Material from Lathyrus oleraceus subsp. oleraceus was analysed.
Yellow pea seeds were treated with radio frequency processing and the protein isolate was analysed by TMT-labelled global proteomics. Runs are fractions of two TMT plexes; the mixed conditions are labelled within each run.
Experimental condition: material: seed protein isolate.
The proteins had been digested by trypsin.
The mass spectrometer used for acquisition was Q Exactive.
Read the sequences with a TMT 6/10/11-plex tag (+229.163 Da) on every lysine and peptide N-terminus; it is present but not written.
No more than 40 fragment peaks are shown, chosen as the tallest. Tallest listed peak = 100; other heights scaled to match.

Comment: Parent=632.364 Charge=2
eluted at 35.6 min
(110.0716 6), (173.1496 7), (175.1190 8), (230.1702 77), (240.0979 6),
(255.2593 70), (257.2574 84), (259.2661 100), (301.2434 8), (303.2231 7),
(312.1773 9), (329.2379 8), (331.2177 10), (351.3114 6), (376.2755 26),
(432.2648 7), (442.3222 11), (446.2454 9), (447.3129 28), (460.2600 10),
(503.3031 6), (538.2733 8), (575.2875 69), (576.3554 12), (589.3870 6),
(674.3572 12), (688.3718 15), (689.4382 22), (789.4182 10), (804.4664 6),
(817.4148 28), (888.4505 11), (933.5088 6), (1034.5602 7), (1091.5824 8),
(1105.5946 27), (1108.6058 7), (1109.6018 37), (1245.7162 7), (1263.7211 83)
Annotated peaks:
376.28	y1
447.31	y2
576.36	y3
804.47	y5
933.51	y6
331.22	b1
460.26	b2
688.37	b4
817.41	b5
888.45	b6
303.22	a1
432.26	a2
789.42	a5
1263.72	p
230.17	cleaved tag
Peptide matches: {"TEVEEAK": "secure"}
Cleavages seen: 5 of 6; Measured neutral mass: 1262.713 Da; Termini: one end was not made by the enzyme; Stretches of unproven order: V3-E4